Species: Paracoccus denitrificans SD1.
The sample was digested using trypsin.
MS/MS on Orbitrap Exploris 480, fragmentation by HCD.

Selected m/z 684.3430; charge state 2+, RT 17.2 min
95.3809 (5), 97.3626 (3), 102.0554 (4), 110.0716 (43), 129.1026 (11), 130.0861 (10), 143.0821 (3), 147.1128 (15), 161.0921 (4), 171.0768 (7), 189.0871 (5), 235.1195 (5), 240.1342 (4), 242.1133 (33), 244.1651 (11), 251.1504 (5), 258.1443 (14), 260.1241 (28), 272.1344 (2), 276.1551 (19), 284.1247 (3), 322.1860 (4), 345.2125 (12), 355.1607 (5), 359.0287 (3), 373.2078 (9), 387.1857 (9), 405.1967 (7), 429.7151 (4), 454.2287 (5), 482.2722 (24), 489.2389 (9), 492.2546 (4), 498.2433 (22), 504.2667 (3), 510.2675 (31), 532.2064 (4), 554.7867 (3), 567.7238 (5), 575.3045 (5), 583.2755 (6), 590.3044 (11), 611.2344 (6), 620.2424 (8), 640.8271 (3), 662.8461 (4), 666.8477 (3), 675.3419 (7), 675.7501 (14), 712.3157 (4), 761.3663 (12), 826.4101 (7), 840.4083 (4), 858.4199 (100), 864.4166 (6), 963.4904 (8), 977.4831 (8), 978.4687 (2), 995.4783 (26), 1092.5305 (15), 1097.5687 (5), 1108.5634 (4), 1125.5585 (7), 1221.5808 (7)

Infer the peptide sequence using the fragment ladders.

Neutral precursor mass: 1366.671 Da, from m/z 684.3430 at charge 2+.

From the C-terminus, the y series, with water plus one proton (19.018) as its origin:
y1 147.1128: +128.0950 = K
y2 276.1551: +129.0423 = E
y3 405.1967: +129.0416 = E
y4 504.2667: +99.0700 = V
y5 575.3045: +71.0378 = A
y? 761.3663: +186.0618 = possibly W, or A + D, or E + G (order not shown)
y? 858.4199: +97.0536 = P
y? 995.4783: +137.0584 = H
y? 1108.5634: +113.0851 = L/I
Step from the final y ion to the whole peptide (MH+): 259.12 = possibly C + R, or M + Q (order not shown)

b fragments, read from the N-terminus, starting with one proton (1.007):
b2 189.0871: +188.0798 = possibly G + M, or S + T (order not shown)
b3 260.1241: +71.0370 = A
b4 373.2078: +113.0837 = L/I
b5 510.2675: +137.0597 = H
b? 864.4166: +354.1491 = an unresolved gap
b? 963.4904: +99.0738 = V
b? 1092.5305: +129.0401 = E
b? 1221.5808: +129.0503 = E
Step from the last b ion to MH+ less water: 128.09 = K

Reading, N- to C-terminus: <gap 188.0798>ALHP<gap 186.0618>AVEEK (unresolved stretches are given as masses). Each L may be isoleucine.

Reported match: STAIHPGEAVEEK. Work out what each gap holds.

- ST: calculated 188.080, observed 188.0798
- GE: calculated 186.064, observed 186.0618
Its calculated mass is 1366.673 Da, and the precursor gives 1366.671.

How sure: 99%
Annotation: 102.0554 = Imm-E, 110.0716 = Imm-H, 129.1026 = y1-H2O, 130.0861 = y1-NH3, 147.1128 = y1, 161.0921 = a2, 171.0768 = b2-H2O, 189.0871 = b2, 235.1195 = int(HP), 242.1133 = b3-H2O, 251.1504 = int(IH), 258.1443 = y2-H2O, 260.1241 = b3, 276.1551 = y2, 284.1247 = int(PGE), 322.1860 = int(AIH), 345.2125 = a4, 355.1607 = int(PGEA), 373.2078 = b4, 387.1857 = y3-H2O, 405.1967 = y3, 429.7151 = y8++, 454.2287 = int(PGEAV), 482.2722 = a5, 489.2389 = y9-H2O++, 492.2546 = b5-H2O, 498.2433 = y9++, 504.2667 = y4, 510.2675 = b5, 554.7867 = y10++, 575.3045 = y5, 583.2755 = int(PGEAVE), 590.3044 = y11++, 640.8271 = y12++, 675.3419 = prec-H2O++, 761.3663 = y7, 840.4083 = y8-H2O, 858.4199 = y8, 864.4166 = b9, 963.4904 = b10, 995.4783 = y9, 1092.5305 = b11, 1108.5634 = y10, 1221.5808 = b12